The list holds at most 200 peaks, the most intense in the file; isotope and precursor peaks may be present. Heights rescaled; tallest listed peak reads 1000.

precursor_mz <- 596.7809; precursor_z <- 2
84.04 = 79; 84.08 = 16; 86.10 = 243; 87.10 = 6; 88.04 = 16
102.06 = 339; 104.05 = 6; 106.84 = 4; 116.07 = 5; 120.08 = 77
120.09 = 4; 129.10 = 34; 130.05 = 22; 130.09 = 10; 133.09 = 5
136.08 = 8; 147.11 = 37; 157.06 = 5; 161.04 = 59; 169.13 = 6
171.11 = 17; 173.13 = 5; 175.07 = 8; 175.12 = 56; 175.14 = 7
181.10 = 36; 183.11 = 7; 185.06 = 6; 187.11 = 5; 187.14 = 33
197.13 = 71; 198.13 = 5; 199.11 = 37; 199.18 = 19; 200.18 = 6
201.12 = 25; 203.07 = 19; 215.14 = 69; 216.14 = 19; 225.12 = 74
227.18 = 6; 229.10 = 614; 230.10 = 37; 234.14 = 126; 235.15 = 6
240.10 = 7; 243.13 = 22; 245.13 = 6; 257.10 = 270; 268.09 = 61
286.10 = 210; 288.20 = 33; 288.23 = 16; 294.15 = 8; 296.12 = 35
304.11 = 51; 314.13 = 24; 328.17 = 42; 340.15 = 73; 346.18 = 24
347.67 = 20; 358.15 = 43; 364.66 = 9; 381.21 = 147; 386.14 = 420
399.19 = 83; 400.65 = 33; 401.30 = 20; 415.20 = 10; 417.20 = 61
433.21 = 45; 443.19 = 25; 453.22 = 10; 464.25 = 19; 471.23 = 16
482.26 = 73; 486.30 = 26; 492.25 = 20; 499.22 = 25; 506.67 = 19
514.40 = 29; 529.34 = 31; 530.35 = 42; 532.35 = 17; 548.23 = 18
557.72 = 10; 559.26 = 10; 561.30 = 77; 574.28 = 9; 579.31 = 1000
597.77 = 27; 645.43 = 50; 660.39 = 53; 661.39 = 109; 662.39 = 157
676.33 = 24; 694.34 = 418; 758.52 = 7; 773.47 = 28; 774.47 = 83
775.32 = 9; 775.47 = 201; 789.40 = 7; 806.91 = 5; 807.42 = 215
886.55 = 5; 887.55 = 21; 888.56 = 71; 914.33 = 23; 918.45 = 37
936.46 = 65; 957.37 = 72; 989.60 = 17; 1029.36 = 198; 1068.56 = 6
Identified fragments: {"579.31": "y(5)", "229.10": "a(2)", "386.14": "b(3)", "694.34": "y(6)", "102.06": "imm. E", "257.10": "b(2)", "86.10": "imm. L/I", "807.42": "y(7)", "381.21": "y(3)", "234.14": "y(2)", "84.04": "imm. E-H2O", "561.30": "y(5)-H2O", "120.08": "imm. F", "225.12": "internal IE-H2O", "482.26": "y(4)", "215.14": "internal IE-CO", "936.46": "y(8)", "433.21": "internal PTFS", "358.15": "a(3)", "328.17": "internal PTF-H2O", "147.11": "y(1)", "230.10": "a(2) 13C", "918.45": "y(8)-H2O", "199.11": "internal PT", "181.10": "internal PT-H2O", "296.12": "internal DPT-H2O", "129.10": "y(1)-H2O", "499.22": "b(4)", "346.18": "internal PTF", "676.33": "y(6)-H2O", "314.13": "internal DPT", "243.13": "internal IE", "347.67": "y(6)²⁺", "216.14": "y(2)-H2O", "464.25": "y(4)-H2O", "171.11": "internal PT-CO", "471.23": "a(4)", "84.08": "imm. K-NH3", "88.04": "imm. D", "130.09": "y(1)-NH3", "87.10": "imm. L/I 13C", "235.15": "y(2) 13C"}
Best hit: C[Pyro-carbamidomethyl]IELDPTFSK
Confidence: 75%

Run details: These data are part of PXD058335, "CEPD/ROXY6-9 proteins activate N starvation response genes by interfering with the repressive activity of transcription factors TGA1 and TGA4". The sample comes from Arabidopsis thaliana. Conditions of this sample: strain: Col-0; material: root; treatment: biotin 150 µM, 1 h; extract: streptavidin pull-down of biotinylated proteins. Peptides were generated by digestion with trypsin. These spectra were measured on Q Exactive HF. Peaks come from MaxQuant's processed lists, in which most multiply charged fragments are given as 1+.